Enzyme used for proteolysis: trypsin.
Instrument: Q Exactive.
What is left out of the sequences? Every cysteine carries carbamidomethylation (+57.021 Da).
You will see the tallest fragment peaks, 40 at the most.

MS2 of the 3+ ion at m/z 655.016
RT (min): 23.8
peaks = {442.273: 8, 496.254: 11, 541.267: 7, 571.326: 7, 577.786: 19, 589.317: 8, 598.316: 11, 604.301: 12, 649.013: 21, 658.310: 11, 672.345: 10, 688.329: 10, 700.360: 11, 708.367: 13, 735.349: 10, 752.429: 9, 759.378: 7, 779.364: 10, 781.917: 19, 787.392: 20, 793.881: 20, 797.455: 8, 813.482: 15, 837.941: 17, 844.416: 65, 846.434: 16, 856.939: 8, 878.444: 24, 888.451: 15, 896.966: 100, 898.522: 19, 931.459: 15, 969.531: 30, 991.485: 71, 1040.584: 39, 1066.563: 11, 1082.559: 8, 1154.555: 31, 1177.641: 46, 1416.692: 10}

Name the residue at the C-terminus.
That is lysine (K).

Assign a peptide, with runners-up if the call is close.
GLTEEQKHAATGFFSVIK
Assignment confidence: very strong

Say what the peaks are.
y11++ (589.317), y16+++ (598.316), precursor-H2O+++ (649.013), b6 (658.310), b14++ (759.378), y14++ (781.917), b15-H2O++ (793.881), y7 (797.455), y15-NH3++ (837.941), y15++ (846.434), y16-NH3++ (888.451), y16++ (896.966), y9 (969.531), y10 (1040.584), y11 (1177.641)